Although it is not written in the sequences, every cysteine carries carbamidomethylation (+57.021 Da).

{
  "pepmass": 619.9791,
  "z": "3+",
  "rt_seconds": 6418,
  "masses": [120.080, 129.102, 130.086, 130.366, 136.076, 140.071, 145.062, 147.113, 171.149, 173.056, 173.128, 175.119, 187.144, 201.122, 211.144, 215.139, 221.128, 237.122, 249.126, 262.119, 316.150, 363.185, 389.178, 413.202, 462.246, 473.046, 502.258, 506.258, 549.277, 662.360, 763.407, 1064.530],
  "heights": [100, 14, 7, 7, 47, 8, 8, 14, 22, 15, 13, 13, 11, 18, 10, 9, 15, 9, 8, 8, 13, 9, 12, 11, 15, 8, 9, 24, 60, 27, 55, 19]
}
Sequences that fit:
- VTDLTTYDSVTISWTR (0.99)
Molecular formula: C82H128N20O29
Precursor mass error: -0.1 ppm
Share of listed intensity explained: 48%
Bonds covered: 8 of 15
Cleavage: one end was not made by the enzyme
Peak assignments:
- y1, 175.12
- y3, 462.25
- y4, 549.28
- y5, 662.36
- y6, 763.41
- y9, 1064.53
- b2, 201.12
- b3, 316.15
- a2, 173.13
- internal LT-CO, 187.14
- internal LT, 215.14
- immonium Y, 136.08

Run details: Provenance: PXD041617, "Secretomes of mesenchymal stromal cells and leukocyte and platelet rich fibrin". Organism(s): Homo sapiens. Conditions of this sample: material: L-PRF conditioned medium; extract: conditioned medium, 3 kDa ultrafiltration. For digestion, trypsin was used. Peptides were fragmented with HCD and the spectra were recorded on LTQ Orbitrap Elite.